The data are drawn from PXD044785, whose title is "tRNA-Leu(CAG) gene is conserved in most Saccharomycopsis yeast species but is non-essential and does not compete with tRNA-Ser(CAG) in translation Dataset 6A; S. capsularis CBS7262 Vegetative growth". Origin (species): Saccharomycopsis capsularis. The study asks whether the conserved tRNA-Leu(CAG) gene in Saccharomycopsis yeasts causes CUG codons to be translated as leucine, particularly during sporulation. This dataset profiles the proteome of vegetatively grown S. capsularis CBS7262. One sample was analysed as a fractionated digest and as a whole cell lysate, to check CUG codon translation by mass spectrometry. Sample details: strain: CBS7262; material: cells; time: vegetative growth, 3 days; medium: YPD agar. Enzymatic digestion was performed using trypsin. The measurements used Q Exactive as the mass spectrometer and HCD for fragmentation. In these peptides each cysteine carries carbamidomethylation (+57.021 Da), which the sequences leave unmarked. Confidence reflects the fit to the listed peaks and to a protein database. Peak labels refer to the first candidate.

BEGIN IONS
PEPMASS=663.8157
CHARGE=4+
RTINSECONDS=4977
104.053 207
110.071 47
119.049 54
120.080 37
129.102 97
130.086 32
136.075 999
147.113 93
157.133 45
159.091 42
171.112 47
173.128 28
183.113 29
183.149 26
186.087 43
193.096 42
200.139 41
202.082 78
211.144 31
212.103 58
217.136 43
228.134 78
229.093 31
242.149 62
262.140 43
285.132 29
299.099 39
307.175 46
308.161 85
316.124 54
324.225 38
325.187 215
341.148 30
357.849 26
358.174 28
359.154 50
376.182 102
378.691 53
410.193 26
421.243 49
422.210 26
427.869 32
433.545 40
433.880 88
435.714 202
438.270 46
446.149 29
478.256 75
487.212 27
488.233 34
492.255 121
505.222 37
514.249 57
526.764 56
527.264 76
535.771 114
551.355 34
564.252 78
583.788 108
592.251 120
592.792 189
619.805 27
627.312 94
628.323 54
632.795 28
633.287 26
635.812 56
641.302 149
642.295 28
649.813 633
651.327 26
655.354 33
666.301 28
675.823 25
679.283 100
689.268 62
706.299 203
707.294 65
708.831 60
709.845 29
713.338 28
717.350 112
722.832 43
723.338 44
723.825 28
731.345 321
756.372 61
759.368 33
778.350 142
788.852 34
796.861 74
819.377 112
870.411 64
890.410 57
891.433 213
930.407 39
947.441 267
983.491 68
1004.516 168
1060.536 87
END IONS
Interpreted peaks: y(1) (147.113) | y(2) (262.140) | y(3) (376.182) | y(4) (505.222) | y(5) (592.251) | y(6) (706.299) | y(7) (819.377) | y(7) 2+ (410.193) | y(8) (890.410) | y(9) (947.441) | y(10) (1060.536) | b(4) (514.249) | b(6) (756.372) | b(6) 2+ (378.691) | b(7) (870.411) | b(7) 2+ (435.714) | b(8) (983.491) | b(8) 2+ (492.255) | b(9) 2+ (535.771) | b(10) 2+ (592.792) | b(11) 2+ (649.813) | b(11) 3+ (433.545) | b(12) 2+ (731.345) | b(13) 2+ (796.861) | y(1)-H2O (129.102) | y(1)-NH3 (130.086) | y(3)-H2O (358.174) | y(3)-NH3 (359.154) | y(4)-H2O (487.212) | y(6)-NH3 (689.268) | y(9)-NH3 (930.407) | b(9)-H2O 2+ (526.764) | b(9)-NH3 2+ (527.264) | b(10)-H2O 2+ (583.788) | b(11)-NH3 2+ (641.302) | b(12)-NH3 2+ (722.832) | internal IG (171.112) | internal NI-CO (200.139) | internal SN (202.082) | internal NI (228.134) | internal NN (229.093) | internal IGA (242.149) | internal SNN (316.124) | internal SEND (446.149) | imm M (104.053) | imm H (110.071) | imm Y (136.075) | b(12)-NH3 2+ M+1 (723.338)
Candidate peptides:
1) YRGHLQ[Deamidated]NISNNYMIGAINSENDK (confidence 85%)
Chemical formula: C112H174N34O39S
Mass error: -2.3 ppm
Explained intensity: 66%
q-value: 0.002
From protein: Aconitate hydratase, mitochondrial (DASC09_030410, A0AAV5QMB7)